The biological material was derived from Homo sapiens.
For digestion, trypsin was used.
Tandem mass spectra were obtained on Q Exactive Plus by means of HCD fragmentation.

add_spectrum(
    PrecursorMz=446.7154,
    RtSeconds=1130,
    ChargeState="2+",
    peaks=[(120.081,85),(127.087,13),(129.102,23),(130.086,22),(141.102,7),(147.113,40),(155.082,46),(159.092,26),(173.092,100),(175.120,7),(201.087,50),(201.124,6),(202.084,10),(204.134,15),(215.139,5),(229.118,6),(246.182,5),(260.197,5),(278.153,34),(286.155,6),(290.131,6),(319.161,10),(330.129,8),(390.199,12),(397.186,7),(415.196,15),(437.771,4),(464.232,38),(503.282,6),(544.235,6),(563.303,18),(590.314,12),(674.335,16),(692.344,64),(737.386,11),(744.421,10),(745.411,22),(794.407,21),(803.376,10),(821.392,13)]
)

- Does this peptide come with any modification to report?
  No, none to report.

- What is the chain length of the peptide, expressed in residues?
  A total of 7 residues.

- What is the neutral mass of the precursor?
  891.416 Da, which is the difference m/z − 1.00728 multiplied by 2.

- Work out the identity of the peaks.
  m/z 147.11: y(1)
m/z 278.15: y(2)
m/z 464.23: y(3)
m/z 563.30: y(4)
m/z 692.34: y(5)
m/z 821.39: y(6)
m/z 201.09: b(2)
m/z 330.13: b(3)
m/z 129.10: y(1)-H2O
m/z 130.09: y(1)-NH3
m/z 674.34: y(5)-H2O
m/z 803.38: y(6)-H2O
m/z 173.09: a(2)
m/z 201.12: internal EV-CO
m/z 229.12: internal EV
m/z 286.16: internal VW
m/z 397.19: internal EVW-H2O
m/z 415.20: internal EVW
m/z 159.09: immonium W

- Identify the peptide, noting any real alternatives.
  AEEVWMK [0.99]

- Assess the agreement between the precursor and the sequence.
  The m/z should be 446.7153 in theory, so the error is +0.2 ppm.